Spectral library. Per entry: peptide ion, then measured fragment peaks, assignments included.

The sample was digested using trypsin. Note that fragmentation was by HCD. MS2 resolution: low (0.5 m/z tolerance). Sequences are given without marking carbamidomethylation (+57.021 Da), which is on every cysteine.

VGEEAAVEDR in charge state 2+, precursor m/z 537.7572
110.11 / 14
129.14 / 46 a2
130.12 / 13
141.12 / 11
147.13 / 18
157.17 / 50 b2
173.18 / 15
175.29 / 29 y1
184.27 / 20
187.16 / 31
197.24 / 11
201.20 / 15
215.23 / 11
217.07 / 17
226.28 / 16
229.18 / 11
235.22 / 13
241.09 / 12
244.25 / 11
259.29 / 29
281.22 / 32
282.12 / 14
283.12 / 15
286.19 / 32 b3
290.23 / 38 y2
298.19 / 11
299.19 / 30
300.02 / 14
301.25 / 11
309.30 / 13
316.24 / 14
357.22 / 15
383.30 / 15
387.22 / 19 a4
405.85 / 15
415.08 / 38
416.07 / 13
417.11 / 14
419.26 / 34 y3
443.34 / 11
469.31 / 18
487.18 / 17
503.78 / 11
516.63 / 15
518.34 / 63 y4
519.44 / 19 y4 iso1
528.58 / 14
529.25 / 11
589.36 / 94 y5
590.46 / 11 y5 iso1
632.31 / 12
660.42 / 100 y6
714.45 / 19
720.87 / 13
726.46 / 13
757.55 / 12
789.52 / 94 y7
828.65 / 11
831.51 / 11
918.85 / 13
928.33 / 12
957.65 / 24
975.62 / 92 y9
976.61 / 21 y9 iso1
Estimated probability: 99%

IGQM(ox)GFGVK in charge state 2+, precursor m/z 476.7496
101.12 / 18
110.19 / 14
116.17 / 8
120.20 / 17 immonium F
129.19 / 42 y1-H2O
130.10 / 24
136.13 / 16
141.15 / 13
143.15 / 11 a2
147.17 / 39 y1
157.29 / 12
169.16 / 16
171.17 / 17 b2
173.25 / 10
175.18 / 17
183.13 / 10
185.20 / 10
186.22 / 28
187.19 / 15
199.18 / 9
215.18 / 14
226.18 / 10
240.16 / 9
244.23 / 10
248.18 / 8
259.14 / 9
285.28 / 10 y3-H2O
299.33 / 12 b3
303.25 / 26 y3
316.17 / 9
346.42 / 8
354.22 / 8
373.18 / 8
382.67 / 16
383.34 / 9
384.44 / 8
387.21 / 8
391.87 / 8 y7 2+
411.43 / 17
428.40 / 12
429.61 / 12
436.16 / 10
444.45 / 9
447.17 / 8
458.27 / 12
459.37 / 9
467.85 / 14 p-H2O 2+
473.32 / 10
474.24 / 9
507.42 / 38 y5
508.35 / 9 y5 iso1
524.47 / 11
590.43 / 29
591.43 / 9
654.43 / 31 y6
667.53 / 10
758.50 / 9
765.49 / 9 y7-NH3
775.56 / 50
776.56 / 16
782.52 / 15 y7
822.43 / 9 y8-NH3
839.57 / 100 y8
840.45 / 16 y8 iso1
Estimated probability: 99%

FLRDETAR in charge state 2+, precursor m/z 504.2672
110.16 / 24
115.14 / 25
120.21 / 100
129.09 / 79
130.04 / 28
136.08 / 27
145.10 / 24
155.13 / 22
157.08 / 19 y1-H2O
158.09 / 27 y1-NH3
169.13 / 21
173.20 / 25
175.12 / 82 y1
183.05 / 69
187.02 / 21
211.18 / 25
212.20 / 20
216.33 / 23
229.19 / 28 y2-NH3
232.17 / 36
233.17 / 60 a2
244.12 / 22
294.32 / 21
331.36 / 23
347.26 / 38 y3
355.40 / 24
371.21 / 26
382.75 / 22
417.39 / 35 b3
421.83 / 25
436.48 / 20
443.13 / 44
472.45 / 27
476.26 / 40 y4
484.15 / 21
486.44 / 36
487.20 / 22
488.16 / 23
489.32 / 33
495.55 / 72 p-H2O 2+
500.48 / 22
532.39 / 37 b4
561.31 / 19
575.26 / 22
580.84 / 22
591.38 / 28 y5
593.90 / 19
621.37 / 18
622.46 / 25
648.04 / 26
661.34 / 43 b5
675.34 / 18
730.39 / 34
731.38 / 31
745.52 / 24
762.48 / 20 b6
763.55 / 18
795.53 / 36
805.61 / 45
807.66 / 31
833.53 / 46 b7
843.74 / 30
851.57 / 31
858.67 / 19
Estimated probability: 99%